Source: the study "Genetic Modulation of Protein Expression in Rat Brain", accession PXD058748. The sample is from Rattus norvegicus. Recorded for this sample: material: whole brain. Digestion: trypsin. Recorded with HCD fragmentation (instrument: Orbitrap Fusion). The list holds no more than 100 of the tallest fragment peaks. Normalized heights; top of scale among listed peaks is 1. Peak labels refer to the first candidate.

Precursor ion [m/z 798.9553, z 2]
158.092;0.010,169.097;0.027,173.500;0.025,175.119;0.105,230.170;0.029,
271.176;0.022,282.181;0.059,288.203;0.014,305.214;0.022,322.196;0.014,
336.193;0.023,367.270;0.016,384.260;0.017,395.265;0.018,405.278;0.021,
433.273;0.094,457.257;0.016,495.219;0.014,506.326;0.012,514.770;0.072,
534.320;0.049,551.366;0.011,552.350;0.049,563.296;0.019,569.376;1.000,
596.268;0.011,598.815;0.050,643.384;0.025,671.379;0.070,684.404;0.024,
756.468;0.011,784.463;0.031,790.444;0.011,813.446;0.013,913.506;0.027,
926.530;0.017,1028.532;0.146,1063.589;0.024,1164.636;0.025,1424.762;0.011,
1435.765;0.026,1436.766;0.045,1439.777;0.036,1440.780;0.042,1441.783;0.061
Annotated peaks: 158.09: y1-NH3 | 169.10: internal-PA | 175.12: y1 | 271.18: y2-NH3 | 282.18: internal-PAL | 288.20: y2 | 305.21: cleaved tag | 384.26: y3-NH3 | 395.27: internal-PALI | 405.28: a1 | 433.27: b1 | 457.26: b5²⁺ | 495.22: internal-HIED | 506.33: a2 | 514.77: b6²⁺ | 534.32: b2 | 552.35: y5-NH3 | 563.30: b7²⁺ | 569.38: y5 | 598.82: b8²⁺ | 643.38: a3 | 671.38: b3 | 684.40: y6 | 756.47: a4 | 784.46: b4 | 790.44: parent-NH3²⁺ | 813.45: y7 | 913.51: b5 | 926.53: y8 | 1028.53: b6 | 1063.59: y9 | 1164.64: y10
First choice: (tmtpro)-QTHIEDPALIR (confidence 99%)
PTMs: a TMTpro tag on the N-terminus
Chemical formula: C64[13C]7H118N18[15N]2O21
Error: +0.3 ppm
Share of listed intensity explained: 86%
Backbone bonds with an ion: 10 of 10
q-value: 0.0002
Stretches of unproven order: none